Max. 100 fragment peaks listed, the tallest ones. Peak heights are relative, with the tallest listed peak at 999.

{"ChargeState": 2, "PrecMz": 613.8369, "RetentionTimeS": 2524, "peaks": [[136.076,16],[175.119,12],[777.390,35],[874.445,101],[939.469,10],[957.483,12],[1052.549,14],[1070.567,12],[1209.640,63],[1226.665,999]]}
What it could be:
1. RIYQYIQSR [0.90]
PTMs: none
Chemical formula: C55H87N17O15
Precursor mass error: +2.0 ppm
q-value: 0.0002
Measured neutral mass: 1225.659 Da
Peak identities:
136.08,immonium Y
175.12,y1
777.39,y6-NH3
939.47,y7-H2O
957.48,y7
1052.55,b8
1070.57,y8
1226.67,prec

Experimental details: Species of origin: Homo sapiens. The sample: material: primary tumor tissue (colon); clinical group: colorectal adenocarcinoma; extract: HLA class I peptides (W6/32 immunoprecipitation). Proteolytic digestion was not part of the sample preparation. Spectra from Orbitrap Ascend.